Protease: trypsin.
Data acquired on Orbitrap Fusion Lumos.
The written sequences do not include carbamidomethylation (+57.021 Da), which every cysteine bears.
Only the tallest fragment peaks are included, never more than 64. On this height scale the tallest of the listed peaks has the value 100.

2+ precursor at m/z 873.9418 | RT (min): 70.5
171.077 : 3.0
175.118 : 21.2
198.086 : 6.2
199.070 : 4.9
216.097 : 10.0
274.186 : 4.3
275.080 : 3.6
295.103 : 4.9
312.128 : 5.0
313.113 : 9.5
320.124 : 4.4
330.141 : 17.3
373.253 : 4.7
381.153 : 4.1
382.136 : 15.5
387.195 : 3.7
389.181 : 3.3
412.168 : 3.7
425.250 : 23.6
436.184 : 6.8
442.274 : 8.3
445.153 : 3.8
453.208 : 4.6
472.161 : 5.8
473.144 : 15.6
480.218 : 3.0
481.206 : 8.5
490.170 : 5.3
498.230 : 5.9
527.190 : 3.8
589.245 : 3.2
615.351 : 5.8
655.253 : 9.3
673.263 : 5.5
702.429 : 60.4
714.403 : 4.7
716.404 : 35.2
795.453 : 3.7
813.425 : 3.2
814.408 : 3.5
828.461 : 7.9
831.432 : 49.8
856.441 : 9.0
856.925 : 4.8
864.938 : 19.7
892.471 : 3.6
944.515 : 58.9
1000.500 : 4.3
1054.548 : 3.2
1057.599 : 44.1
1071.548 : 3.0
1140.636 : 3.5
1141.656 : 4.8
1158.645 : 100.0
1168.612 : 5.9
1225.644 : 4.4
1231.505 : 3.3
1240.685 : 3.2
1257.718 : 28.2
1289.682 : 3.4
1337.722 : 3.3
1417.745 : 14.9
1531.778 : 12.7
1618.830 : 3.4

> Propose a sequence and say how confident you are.
QSNCVTLLDTNQVVR [99%]

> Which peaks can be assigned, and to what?
y1 175.118
b2-H2O 198.086
b2-NH3 199.070
b2 216.097
y2 274.186
NC internal 275.080
b3-H2O 312.128
b3-NH3 313.113
b3 330.141
y3 373.253
b4-H2O 472.161
b4-NH3 473.144
b4 490.170
b5 589.245
y5 615.351
b6-NH3 673.263
y6 716.404
y7-H2O 813.425
y7-NH3 814.408
y7 831.432
precursor-H2O²⁺ 864.938
y8 944.515
y9 1057.599
y10-H2O 1140.636
y10 1158.645
y11-NH3 1240.685
y11 1257.718
y12 1417.745
y13 1531.778
y14 1618.830

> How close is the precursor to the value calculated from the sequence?
Calculated m/z 873.9438 implies an error of -2.3 ppm.

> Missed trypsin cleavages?
No missed cleavages.